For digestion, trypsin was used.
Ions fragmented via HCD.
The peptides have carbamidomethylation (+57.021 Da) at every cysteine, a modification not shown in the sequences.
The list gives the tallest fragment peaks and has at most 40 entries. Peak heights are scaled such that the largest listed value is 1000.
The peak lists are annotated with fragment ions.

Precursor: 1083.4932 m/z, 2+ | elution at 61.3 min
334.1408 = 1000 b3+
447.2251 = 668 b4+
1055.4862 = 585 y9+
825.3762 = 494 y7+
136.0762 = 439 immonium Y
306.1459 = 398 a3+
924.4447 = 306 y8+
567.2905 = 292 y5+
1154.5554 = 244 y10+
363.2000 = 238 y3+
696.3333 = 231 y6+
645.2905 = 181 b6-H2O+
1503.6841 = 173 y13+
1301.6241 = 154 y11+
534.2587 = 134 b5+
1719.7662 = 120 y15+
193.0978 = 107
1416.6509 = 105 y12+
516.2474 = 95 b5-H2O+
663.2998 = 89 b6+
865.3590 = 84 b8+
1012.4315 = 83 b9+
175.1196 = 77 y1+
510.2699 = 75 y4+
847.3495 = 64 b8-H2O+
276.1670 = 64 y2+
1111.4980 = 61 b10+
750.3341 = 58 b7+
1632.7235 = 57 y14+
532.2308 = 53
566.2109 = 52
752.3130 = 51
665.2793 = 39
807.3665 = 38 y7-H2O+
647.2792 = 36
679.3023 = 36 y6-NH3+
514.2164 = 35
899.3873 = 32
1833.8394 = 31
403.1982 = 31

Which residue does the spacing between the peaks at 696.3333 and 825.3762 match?
Spacing 129.0429 -> glutamate (E), residue mass 129.0426.

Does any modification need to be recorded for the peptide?
Yes, modified as follows: acetylation on the N-terminus.

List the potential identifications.
(ac)-AGYLSESDFVMVEEGFSTR
Est. probability: 99%

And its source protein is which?
Antizyme inhibitor 2 (AZIN2, Q96A70), residues 2 to 20.